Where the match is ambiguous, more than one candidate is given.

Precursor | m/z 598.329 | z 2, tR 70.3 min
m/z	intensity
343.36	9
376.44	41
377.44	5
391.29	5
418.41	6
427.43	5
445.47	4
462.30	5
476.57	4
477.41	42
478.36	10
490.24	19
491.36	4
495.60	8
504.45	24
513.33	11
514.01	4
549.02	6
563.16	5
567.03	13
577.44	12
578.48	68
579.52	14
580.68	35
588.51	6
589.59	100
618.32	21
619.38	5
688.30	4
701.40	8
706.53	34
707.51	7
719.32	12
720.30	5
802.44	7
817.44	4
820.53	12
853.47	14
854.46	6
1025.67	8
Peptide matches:
1. AVGDFQTTK(tmt) 0.99
PTMs: a TMT 6/10/11-plex tag on K9
Elemental formula: C50[13C]4H87N12[15N]O17
Theoretical neutral mass: 1194.6447 Da
Bond coverage: 7 of 8
Precursor neutral mass: 1194.643 Da
Stretches of unproven order: G3-D4
Annotation:
589.59  parent-H2O++
578.48  y3+
477.41  y2+
376.44  y1+
706.53  y4+
504.45  y7-H2O++
618.32  b6+
490.24  b5+
853.47  y5+
579.52  y3+ isotope
820.53  b8+
719.32  b7+
513.33  y7++
478.36  y2+ isotope
343.36  b4+
1025.67  y7+
701.40  b7-H2O+
802.44  b8-H2O+
707.51  y4+ isotope
854.46  y5+ isotope
720.30  b7+ isotope
462.30  a5+
619.38  b6+ isotope
377.44  y1+ isotope
563.16  y8++
427.43  y5++
491.36  b5+ isotope

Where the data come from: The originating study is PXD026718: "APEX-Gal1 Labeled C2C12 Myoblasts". Sample origin: Mus musculus. The study looks for cell-surface interaction partners of the glycan binding protein galectin-1 in mouse myoblasts, since these interactions influence myogenic differentiation. A proximity labeling (APEX) galectin-1 construct biotinylated nearby proteins, which were enriched on streptavidin and quantified by TMT-multiplexed LC-MS/MS. Sample conditions: strain: C2C12; material: myoblast cells; treatment: APEX-galectin-1 proximity labeling; extract: streptavidin enrichment of biotinylated proteins. Peptides were produced with trypsin as the protease. Mass spectrometer Orbitrap Fusion, fragmentation CID. Fragments were measured at unit resolution, so match them within 0.5 m/z.